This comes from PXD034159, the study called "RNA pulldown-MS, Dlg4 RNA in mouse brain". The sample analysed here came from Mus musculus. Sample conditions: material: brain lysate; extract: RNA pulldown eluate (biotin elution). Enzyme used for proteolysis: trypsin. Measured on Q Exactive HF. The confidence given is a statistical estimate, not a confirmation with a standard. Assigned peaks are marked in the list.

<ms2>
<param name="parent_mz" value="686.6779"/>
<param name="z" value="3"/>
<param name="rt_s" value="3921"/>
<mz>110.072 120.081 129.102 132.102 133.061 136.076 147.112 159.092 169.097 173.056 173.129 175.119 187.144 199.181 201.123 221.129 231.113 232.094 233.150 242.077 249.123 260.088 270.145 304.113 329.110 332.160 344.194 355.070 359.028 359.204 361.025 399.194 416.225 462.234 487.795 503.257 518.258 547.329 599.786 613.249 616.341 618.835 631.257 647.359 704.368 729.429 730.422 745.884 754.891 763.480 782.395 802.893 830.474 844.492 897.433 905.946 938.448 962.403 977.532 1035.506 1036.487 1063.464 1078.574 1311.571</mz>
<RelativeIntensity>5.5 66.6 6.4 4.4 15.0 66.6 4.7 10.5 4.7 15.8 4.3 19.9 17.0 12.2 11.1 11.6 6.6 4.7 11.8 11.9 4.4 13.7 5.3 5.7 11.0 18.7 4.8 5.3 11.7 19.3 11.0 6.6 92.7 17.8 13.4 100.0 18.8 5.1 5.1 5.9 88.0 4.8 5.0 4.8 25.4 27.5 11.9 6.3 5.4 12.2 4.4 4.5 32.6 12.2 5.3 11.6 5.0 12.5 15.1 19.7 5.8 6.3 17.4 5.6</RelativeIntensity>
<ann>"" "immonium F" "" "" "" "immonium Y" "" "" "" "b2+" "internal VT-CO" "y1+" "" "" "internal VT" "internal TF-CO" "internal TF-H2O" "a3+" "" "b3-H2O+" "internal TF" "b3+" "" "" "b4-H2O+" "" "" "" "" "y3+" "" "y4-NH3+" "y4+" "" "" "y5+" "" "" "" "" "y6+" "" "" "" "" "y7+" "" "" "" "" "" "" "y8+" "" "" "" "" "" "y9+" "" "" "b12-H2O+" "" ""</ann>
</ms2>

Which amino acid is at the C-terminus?
Arginine, i.e. R.

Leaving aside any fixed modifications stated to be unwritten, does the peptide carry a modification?
None to report.

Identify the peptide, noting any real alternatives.
DGSSGGGIYSVTFTLISGPSR (99%)

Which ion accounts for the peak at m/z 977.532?
m/z: 977.532 | Ion: y9+ | Description: the last 9 residues (FTLISGPSR), charge 1+

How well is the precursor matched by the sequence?
Against the calculated m/z of 686.6761, the error is +2.6 ppm.

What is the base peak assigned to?
What appears at m/z 503.257 is y5+, namely the last 5 residues (SGPSR), charge 1+.